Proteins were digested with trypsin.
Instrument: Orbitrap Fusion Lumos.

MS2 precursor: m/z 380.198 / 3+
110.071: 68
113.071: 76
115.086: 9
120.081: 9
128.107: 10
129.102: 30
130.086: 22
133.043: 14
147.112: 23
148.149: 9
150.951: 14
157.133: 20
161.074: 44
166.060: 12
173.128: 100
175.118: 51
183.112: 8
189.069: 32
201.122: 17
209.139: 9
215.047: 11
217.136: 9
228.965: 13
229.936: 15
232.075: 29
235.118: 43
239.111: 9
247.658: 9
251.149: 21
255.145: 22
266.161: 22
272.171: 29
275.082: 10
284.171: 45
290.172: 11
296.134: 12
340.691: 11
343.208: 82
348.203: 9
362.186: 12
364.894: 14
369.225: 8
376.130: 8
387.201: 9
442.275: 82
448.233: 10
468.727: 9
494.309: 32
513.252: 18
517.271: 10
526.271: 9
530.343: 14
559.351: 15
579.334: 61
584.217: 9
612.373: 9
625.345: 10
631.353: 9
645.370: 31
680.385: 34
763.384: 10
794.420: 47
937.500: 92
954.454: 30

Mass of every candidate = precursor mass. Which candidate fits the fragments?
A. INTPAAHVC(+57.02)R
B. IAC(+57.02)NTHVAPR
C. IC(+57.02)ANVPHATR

Answer: B
How many b and y ions match? 2 for A, 11 for B and 5 for C.

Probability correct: 0.99
Fragment assignments: y1 = 175.118, y2 = 272.171, y3 = 343.208, y4 = 442.275, y5 = 579.334, y5^2 = 290.172, y6 = 680.385, y6^2 = 340.691, y7 = 794.420, y8 = 954.454, y9^2 = 513.252, y2-17 = 255.145, y8-18^2 = 468.727, a2 = 157.133, internal C(+57.02)NT = 376.130, imm H = 110.071, imm C(cam) = 133.043